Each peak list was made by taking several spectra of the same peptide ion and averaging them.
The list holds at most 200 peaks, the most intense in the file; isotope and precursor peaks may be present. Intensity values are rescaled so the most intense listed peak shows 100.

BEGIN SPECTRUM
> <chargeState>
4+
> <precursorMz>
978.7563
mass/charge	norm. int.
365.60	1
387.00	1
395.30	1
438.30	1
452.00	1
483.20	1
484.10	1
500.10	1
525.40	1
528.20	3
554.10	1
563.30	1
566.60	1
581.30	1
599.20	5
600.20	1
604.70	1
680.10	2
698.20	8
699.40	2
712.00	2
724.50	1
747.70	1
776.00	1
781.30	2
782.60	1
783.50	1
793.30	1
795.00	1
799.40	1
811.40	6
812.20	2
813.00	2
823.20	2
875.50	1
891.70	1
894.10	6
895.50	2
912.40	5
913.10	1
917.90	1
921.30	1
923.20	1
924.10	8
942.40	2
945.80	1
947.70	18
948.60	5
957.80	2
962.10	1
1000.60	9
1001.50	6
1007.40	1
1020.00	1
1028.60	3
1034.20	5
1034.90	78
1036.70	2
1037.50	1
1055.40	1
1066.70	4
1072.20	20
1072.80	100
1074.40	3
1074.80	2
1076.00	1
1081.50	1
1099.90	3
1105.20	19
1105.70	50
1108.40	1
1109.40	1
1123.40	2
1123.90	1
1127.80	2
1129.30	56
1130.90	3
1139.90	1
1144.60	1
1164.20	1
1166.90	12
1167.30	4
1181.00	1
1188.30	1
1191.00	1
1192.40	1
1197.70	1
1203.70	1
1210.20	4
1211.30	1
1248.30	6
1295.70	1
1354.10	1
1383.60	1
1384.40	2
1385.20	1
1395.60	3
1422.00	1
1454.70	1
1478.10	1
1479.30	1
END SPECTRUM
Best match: VADELAVITC[+57.0215]APFVTAPNKFEALATC[+57.0215]DALVQAHGALK - high, 90%
Modifications: carbamidomethylation on C10 and carbamidomethylation on C26 | Theoretical neutral mass: 3910.9961 Da | Share of listed intensity explained: 64% | Backbone bonds with an ion: 10 of 36 | Protein match: Fumarate hydratase class II (fumC, P05042) | Position in protein: 246-282 | Stretches of unproven order: V1-E4, P12-F20, E21-C26, D27-K37
Ions assigned:
ion	m/z
y26^3	924.10
y27^3	947.70
y29^3	1034.90
y31^3	1105.20
y33^3	1166.90
b5	528.20
b6	599.20
b7	698.20
b8	811.40
b9	912.40
b20^2	1072.80
b26^2	1395.60
y30^3 or b10	1072.20
y32^3 or b21-NH3^2	1129.30
b6 isotope	600.20

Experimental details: Biological source: Escherichia coli. The fragmentation method was CID. Fragment masses are of low resolution, good to about 0.5 m/z.